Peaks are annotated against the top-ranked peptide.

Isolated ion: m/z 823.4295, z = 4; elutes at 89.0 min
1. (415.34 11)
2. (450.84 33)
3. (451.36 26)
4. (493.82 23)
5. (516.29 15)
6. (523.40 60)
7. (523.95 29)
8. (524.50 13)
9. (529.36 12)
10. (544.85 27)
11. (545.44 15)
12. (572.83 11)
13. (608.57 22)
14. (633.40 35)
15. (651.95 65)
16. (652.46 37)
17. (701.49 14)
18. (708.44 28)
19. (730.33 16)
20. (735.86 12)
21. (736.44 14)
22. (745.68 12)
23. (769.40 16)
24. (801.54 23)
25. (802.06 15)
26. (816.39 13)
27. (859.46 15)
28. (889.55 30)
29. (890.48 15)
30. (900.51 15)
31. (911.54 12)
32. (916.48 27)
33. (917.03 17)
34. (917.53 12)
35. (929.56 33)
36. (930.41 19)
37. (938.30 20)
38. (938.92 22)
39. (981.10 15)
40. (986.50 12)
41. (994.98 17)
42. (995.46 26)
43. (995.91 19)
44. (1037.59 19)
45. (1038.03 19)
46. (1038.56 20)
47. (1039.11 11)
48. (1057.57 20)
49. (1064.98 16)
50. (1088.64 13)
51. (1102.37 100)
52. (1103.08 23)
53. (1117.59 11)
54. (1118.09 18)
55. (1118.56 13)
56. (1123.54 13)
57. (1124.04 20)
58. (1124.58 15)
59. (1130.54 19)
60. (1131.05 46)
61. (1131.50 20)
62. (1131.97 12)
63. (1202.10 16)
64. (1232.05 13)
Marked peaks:
  451.36 y1
  523.40 y6++
  608.57 y8++
  651.95 y9++
  701.49 b4
  708.44 y10++
  816.39 b5
  859.46 y12++
  889.55 y5
  890.48 y5 isotope
  911.54 b6-H2O
  916.48 y13++
  929.56 b6
  930.41 b6 isotope
  986.50 b7
  995.46 b15++
  1037.59 y15++
  1038.56 b16++
  1057.57 b8
  1117.59 y16++
  1123.54 b18++
Suggested sequence: [+304.2071]-EGPIDLGAC[+57.0215]NQDDWISAVRPVIEK[+304.2071] (prob. 0.90)
Mods: a TMTpro tag on the N-terminus, carbamidomethylation on C9 and a TMTpro tag on K24
Chemical formula: C132[13C]14H234N34[15N]4O45S
Calculated monoisotopic mass: 3289.7262 Da
Matched intensity: 36%
Precursor neutral mass: 3289.689 Da
Stretches of unproven order: E1-I4, N10-Q11, D13-W14, A17-V18, P20-E23

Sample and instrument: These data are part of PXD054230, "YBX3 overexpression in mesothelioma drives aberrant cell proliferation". Organism of origin: Homo sapiens. Conditions of this sample: material: cultured cells; mixed conditions: mesothelioma patient-derived cell lines 7T, 8T, 13T and healthy primary control cells. Enzyme: trypsin. Acquisition: CID on Orbitrap Fusion Lumos. Expect fragment mass errors of up to 0.5 m/z.